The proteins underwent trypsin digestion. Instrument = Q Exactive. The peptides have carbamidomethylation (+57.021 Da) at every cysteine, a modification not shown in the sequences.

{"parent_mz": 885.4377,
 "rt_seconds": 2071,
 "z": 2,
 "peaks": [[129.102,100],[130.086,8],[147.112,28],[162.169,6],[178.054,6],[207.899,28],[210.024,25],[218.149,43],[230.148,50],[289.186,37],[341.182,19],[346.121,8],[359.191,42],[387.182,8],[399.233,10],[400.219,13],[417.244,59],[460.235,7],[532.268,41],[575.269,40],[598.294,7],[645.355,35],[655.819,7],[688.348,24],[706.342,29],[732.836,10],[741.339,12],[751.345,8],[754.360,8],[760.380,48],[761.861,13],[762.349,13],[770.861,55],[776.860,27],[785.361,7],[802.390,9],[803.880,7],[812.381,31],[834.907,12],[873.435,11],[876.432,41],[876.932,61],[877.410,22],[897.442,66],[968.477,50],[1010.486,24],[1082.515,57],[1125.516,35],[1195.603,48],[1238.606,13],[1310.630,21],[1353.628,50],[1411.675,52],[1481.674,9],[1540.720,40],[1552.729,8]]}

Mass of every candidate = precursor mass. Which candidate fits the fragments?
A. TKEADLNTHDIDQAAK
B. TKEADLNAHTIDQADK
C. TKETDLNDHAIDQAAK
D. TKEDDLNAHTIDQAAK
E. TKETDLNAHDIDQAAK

The answer is E. Count of matched b and y ions: 25 for A, 9 for B, 30 for C, 21 for D and 34 for E.

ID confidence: 99%
Peaks accounted for:
mz,ion
129.102,y1-18
897.442,y8
876.932,p-18^2+ isotope
417.244,y4
1082.515,y10
770.861,y14^2+
1411.675,y13
1353.628,b12
230.148,b2
968.477,y9
760.380,y7
1195.603,y11
218.149,y2
359.191,b3
532.268,y5
876.432,p-18^2+
1540.720,y14
575.269,b5
289.186,y3
1125.516,b10
645.355,y6
812.381,b15^2+
706.342,y13^2+
147.112,y1
776.860,b14^2+
688.348,b6
1010.486,b9
1310.630,y12
341.182,b3-18
1238.606,b11
762.349,y14-17^2+
761.861,y14-18^2+
400.219,y4-17
834.907,y15^2+
741.339,b13^2+
873.435,b8
399.233,y4-18
732.836,b13-17^2+
1481.674,b13
802.390,b7
130.086,y1-17
346.121,int. ETD
1552.729,b14
655.819,y12^2+
785.361,b7-17
460.235,b4